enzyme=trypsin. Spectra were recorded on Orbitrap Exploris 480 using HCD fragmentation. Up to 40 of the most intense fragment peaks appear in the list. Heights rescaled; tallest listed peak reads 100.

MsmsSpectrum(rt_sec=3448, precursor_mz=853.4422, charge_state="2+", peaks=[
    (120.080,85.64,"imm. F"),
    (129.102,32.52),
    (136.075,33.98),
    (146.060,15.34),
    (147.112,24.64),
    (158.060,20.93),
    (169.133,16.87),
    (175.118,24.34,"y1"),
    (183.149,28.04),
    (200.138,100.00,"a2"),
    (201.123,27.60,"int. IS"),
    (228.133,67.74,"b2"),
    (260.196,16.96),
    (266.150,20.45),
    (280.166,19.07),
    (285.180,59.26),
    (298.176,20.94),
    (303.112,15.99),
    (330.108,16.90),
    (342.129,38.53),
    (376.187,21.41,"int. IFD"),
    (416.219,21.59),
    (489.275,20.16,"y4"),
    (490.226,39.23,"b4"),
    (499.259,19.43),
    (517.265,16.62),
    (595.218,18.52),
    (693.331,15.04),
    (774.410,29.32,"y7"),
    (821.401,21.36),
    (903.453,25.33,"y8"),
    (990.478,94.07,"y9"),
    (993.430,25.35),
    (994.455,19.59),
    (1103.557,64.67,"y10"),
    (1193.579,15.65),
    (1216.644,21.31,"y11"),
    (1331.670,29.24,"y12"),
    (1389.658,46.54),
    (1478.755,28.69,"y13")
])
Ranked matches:
1) NIFDIISEGLDNLSR: strong
PTMs: none
Calculated mass: 1704.8683 Da
Matched intensity: 53%
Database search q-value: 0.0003
Residues whose order the peaks leave open: N1-I2, G9-D11, N12-S14